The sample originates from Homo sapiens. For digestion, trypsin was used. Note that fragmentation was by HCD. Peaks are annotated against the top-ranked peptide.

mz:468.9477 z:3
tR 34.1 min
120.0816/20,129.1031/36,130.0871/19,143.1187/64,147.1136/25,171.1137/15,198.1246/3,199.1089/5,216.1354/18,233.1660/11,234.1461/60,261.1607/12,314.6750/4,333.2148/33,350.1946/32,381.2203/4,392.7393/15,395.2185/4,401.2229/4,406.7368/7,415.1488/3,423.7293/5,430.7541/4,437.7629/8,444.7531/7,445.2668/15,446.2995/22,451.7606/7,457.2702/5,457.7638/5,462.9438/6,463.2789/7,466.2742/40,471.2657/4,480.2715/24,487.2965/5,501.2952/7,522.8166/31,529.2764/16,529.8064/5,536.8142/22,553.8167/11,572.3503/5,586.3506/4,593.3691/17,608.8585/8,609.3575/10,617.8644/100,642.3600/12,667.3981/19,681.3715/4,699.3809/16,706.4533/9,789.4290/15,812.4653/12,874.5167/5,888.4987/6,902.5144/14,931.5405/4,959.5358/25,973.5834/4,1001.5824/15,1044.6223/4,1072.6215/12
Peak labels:
- 147.1136: y1
- 234.1461: y2
- 333.2148: y3
- 446.2995: y4
- 593.3691: y5
- 706.4533: y6
- 553.8167: y9^2
- 617.8644: y10^2
- 667.3981: y11^2
- 445.2668: y11^3
- 171.1137: b2
- 699.3809: b6
- 350.1946: b6^2
- 812.4653: b7
- 406.7368: b7^2
- 959.5358: b8
- 480.2715: b8^2
- 1072.6215: b9
- 536.8142: b9^2
- 586.3506: b10^2
- 129.1031: y1-H2O
- 130.0871: y1-NH3
- 216.1354: y2-H2O
- 608.8585: y10-H2O^2
- 681.3715: b6-H2O
- 471.2657: b8-H2O^2
- 143.1187: a2
- 931.5405: a8
- 1044.6223: a9
- 462.9438: parent-H2O^3
- 233.1660: LF-CO internal
- 261.1607: LF internal
- 529.2764: KRED internal
- 120.0816: immonium F
- 463.2789: parent-H2O^3 13C
- 609.3575: y10-H2O^2 13C
Sequences that fit:
1. AVKREDLFIVSK (confident, 99%)
Formula: C64H109N17O18; Calculated mass: 1403.8136 Da; Share of listed intensity explained: 74%; Bond coverage: 9 of 11; From protein: Aldo-keto reductase family 1 member B10 (AKR1B10, O60218); Observed mass: 1403.821 Da